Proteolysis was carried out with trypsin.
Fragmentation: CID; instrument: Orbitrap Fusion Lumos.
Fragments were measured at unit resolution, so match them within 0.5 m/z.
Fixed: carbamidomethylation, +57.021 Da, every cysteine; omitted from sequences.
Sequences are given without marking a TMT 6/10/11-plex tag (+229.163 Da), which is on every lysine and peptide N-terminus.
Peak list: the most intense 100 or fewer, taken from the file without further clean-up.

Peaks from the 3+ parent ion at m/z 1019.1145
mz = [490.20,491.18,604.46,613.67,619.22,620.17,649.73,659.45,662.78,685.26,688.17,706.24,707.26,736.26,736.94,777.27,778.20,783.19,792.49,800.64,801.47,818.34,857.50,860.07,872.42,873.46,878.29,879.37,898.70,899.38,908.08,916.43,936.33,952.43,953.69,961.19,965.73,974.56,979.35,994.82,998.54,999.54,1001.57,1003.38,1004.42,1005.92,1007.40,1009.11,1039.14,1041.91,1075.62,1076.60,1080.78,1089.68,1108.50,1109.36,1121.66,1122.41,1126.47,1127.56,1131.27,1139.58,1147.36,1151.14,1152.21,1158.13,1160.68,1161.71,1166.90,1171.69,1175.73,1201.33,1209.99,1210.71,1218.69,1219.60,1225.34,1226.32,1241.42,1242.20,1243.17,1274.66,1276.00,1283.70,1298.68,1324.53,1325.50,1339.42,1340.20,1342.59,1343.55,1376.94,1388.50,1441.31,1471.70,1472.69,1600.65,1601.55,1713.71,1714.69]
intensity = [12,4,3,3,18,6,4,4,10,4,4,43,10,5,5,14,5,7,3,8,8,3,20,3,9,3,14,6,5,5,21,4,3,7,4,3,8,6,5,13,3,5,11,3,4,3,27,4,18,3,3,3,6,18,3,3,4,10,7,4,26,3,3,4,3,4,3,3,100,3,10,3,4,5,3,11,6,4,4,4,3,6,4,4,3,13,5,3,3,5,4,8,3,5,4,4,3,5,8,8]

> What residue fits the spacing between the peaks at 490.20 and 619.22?
They sit 129.02 apart, and that matches glutamate (E) (residue mass 129.04).

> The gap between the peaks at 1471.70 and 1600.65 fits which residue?
A difference of 128.95 is observed; it matches glutamate (E), residue mass 129.04.

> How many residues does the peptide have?
Peptide length = 24 residues.

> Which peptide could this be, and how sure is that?
AADS[+79.9663]EPESEVFEITDFTTASEWER (prob. 0.95)

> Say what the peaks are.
{"490.20": "y3", "619.22": "y4", "706.24": "y5", "777.27": "y6", "878.29": "y7", "979.35": "y8", "1241.42": "y10", "783.19": "b5", "1225.34": "b9", "1324.53": "b10", "1471.70": "b11", "1600.65": "b12", "1713.71": "b13", "908.08": "b14(2+)", "965.73": "b15(2+)", "1039.14": "b16(2+)", "1089.68": "b17(2+)", "1175.73": "b19(2+)", "1108.50": "y9-H2O", "685.26": "b5-H3PO4", "662.78": "b10(2+) or y11-H2O(2+)", "857.50": "b13(2+) or y14-H2O(2+)", "1166.90": "b19-H2O(2+) or b19-NH3(2+)", "491.18": "y3 iso1", "620.17": "y4 iso1", "707.26": "y5 iso1", "778.20": "y6 iso1", "879.37": "y7 iso1", "1226.32": "b9 iso1", "1472.69": "b11 iso1", "1714.69": "b13 iso1"}

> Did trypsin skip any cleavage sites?
It has none.

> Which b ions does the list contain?
b5, b9, b10, b11, b12, b13, b14, b15, b16, b17 and b19.